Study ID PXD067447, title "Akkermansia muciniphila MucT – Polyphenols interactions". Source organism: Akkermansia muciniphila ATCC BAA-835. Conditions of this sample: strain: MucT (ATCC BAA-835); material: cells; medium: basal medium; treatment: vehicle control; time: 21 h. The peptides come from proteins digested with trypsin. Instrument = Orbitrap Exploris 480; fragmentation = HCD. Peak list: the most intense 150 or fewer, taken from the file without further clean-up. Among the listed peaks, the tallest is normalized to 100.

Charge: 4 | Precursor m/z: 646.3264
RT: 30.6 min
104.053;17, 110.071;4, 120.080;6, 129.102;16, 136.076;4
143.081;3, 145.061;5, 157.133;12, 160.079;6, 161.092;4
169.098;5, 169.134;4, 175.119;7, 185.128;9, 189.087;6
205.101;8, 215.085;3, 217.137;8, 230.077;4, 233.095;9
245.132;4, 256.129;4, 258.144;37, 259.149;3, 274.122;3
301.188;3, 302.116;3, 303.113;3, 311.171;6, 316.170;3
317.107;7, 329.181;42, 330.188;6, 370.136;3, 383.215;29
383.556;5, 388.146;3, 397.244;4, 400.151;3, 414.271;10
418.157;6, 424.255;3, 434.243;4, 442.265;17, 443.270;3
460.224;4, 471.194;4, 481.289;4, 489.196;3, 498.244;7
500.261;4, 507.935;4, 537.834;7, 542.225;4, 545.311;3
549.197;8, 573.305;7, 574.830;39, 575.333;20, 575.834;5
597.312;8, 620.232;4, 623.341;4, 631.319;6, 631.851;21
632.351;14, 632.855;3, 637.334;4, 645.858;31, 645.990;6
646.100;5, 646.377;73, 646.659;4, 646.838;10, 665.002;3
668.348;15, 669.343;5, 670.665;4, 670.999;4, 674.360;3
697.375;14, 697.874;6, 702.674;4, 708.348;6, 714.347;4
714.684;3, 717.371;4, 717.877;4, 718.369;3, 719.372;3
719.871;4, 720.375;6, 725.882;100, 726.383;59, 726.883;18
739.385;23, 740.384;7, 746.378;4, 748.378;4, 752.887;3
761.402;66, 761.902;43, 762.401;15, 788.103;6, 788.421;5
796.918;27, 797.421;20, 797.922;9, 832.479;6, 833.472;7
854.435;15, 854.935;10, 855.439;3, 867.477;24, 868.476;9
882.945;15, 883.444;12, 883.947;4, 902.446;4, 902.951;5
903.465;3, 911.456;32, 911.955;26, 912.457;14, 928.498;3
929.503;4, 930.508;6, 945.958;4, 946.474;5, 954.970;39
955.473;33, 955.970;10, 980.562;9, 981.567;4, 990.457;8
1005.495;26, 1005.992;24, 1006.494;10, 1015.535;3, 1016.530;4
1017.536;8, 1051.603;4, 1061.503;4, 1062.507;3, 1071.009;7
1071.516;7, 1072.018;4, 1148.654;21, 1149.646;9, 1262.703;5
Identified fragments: 175.119 y1 +R, 383.215 y3 +HA, 498.244 y4 +D, 597.312 y5 +V, 668.348 y6 +A, 739.385 y7 +A, 867.477 y8 +K, 434.243 y8^2+, 980.562 y9 +I, 1051.603 y10 +A, 1148.654 y11 +P, 574.830 y11^2+, 383.556 y11^3+, 1262.703 y12 +N, 631.851 y12^2+, 697.375 y13^2+ +M, 725.882 y14^2+ +G, 761.402 y15^2+ +A, 507.935 y15^3+, 796.918 y16^2+ +A, 854.435 y17^2+ +D, 882.945 y18^2+ +G, 911.456 y19^2+ +G, 954.970 y20^2+ +S, 1005.495 y21^2+ +T, 670.665 y21^3+, 1071.009 y22^2+ +M, 714.347 y22^3+, 145.061 b2 +SG, 258.144 b3 +I, 329.181 b4 +A, 442.265 b5 +I, 573.305 b6 +M, 674.360 b7 +T, 990.457 b11, 1061.503 b12 +A, 623.341 y12-NH3^2+, 717.371 y14-NH3^2+, 752.887 y15-NH3^2+, 902.446 y19-H2O^2+, 902.951 y19-NH3^2+, 945.958 y20-H2O^2+, 311.171 b4-H2O, 424.255 b5-H2O, 301.188 a4, 414.271 a5, 545.311 a6, 143.081 internal AA, 157.133 internal IA-CO, 161.092 internal TS-CO, 169.098 internal PA, 185.128 internal IA, 189.087 internal TS, 205.101 internal MT-CO, 215.085 internal MT-H2O, 217.137 internal IM-CO, 230.077 internal GGD, 233.095 internal MT, 245.132 internal IM, 303.113 internal GMN, 316.170 internal AIM, 317.107 internal SGGD, 104.053 imm(M), 110.071 imm(H), 259.149 b3 iso1, 330.188 b4 iso1, 443.270 b5 iso1, 575.333 y11^2+ iso1, 575.834 y11^2+ iso2, 632.351 y12^2+ iso1, 632.855 y12^2+ iso2, 670.999 y21^3+ iso1, 697.874 y13^2+ iso1, 714.684 y22^3+ iso1, 717.877 y14-NH3^2+ iso1, 726.383 y14^2+ iso1, 726.883 y14^2+ iso2, 740.384 y7 iso1, 761.902 y15^2+ iso1, 762.401 y15^2+ iso2, 797.421 y16^2+ iso1, 797.922 y16^2+ iso2, 854.935 y17^2+ iso1, 855.439 y17^2+ iso2, 868.476 y8 iso1, 883.444 y18^2+ iso1, 883.947 y18^2+ iso2, 911.955 y19^2+ iso1, 912.457 y19^2+ iso2, 955.473 y20^2+ iso1, 955.970 y20^2+ iso2, 981.567 y9 iso1, 1005.992 y21^2+ iso1, 1006.494 y21^2+ iso2, 1062.507 b12 iso1, 1071.516 y22^2+ iso1, 1072.018 y22^2+ iso2
Leading candidate: SGIAIMTSGGDAAGMNPAIKAAVDHAR - confident, 99%
Theoretical neutral mass: 2581.2741 Da
Mass error: +0.9 ppm
Backbone bonds with an ion: 24 of 26
Species: Akkermansia muciniphila
Residues whose order the peaks leave open: S1-G2, H25-A26